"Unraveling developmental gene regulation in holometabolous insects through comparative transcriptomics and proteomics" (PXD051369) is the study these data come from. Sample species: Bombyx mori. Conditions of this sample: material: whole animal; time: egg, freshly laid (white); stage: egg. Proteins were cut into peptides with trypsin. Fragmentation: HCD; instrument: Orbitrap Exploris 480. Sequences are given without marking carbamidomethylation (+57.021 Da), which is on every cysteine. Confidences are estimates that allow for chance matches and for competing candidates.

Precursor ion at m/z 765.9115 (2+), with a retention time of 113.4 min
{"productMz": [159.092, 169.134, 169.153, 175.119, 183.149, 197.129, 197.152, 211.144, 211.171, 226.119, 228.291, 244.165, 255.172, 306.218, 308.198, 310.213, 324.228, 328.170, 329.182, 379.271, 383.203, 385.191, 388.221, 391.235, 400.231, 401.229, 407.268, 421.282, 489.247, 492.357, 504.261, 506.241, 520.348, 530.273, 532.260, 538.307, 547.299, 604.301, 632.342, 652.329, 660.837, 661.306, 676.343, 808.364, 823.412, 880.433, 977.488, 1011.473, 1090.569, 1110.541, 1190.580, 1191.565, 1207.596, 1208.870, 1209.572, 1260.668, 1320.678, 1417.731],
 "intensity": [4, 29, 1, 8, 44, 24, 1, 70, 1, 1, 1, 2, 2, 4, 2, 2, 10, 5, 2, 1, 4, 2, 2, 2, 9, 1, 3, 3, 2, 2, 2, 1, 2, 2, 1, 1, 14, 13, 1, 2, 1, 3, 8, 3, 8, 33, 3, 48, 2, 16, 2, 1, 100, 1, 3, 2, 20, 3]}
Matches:
1. LPLPVMGFEFPQR (99%)
Modified residues: none | Formula: C73H111N17O17S | Calculated monoisotopic mass: 1529.8065 Da | Error: +1.3 ppm | Intensity explained: 92% | Protein match: FYVE-type domain-containing protein (A0A8R2LUL6) | Position in protein: 338-350 | Observed mass: 1529.808 Da | Residues whose order the peaks leave open: P11-Q12
Fragment assignments:
int. PV-28	169.134
y(1)	175.119
a(2)	183.149
int. PV	197.129
b(2)	211.144
int. PQ	226.119
b(3)-18	306.218
int. PLP	308.198
int. LPV	310.213
b(3)	324.228
int. PVM	328.170
y(3)-17	383.203
int. PVMG	385.191
y(3)	400.231
int. PLPV	407.268
b(4)	421.282
a(5)	492.357
y(8)^2+	506.241
b(5)	520.348
y(4)-17	530.273
int. PVMGF	532.260
int. PLPVM	538.307
y(4)	547.299
y(10)^2+	604.301
y(11)-17^2+	652.329
y(11)^2+	660.837
int. PVMGFE	661.306
y(5)	676.343
y(6)	823.412
y(7)	880.433
y(8)	1011.473
y(9)	1110.541
y(10)	1207.596
y(11)	1320.678
y(12)	1417.731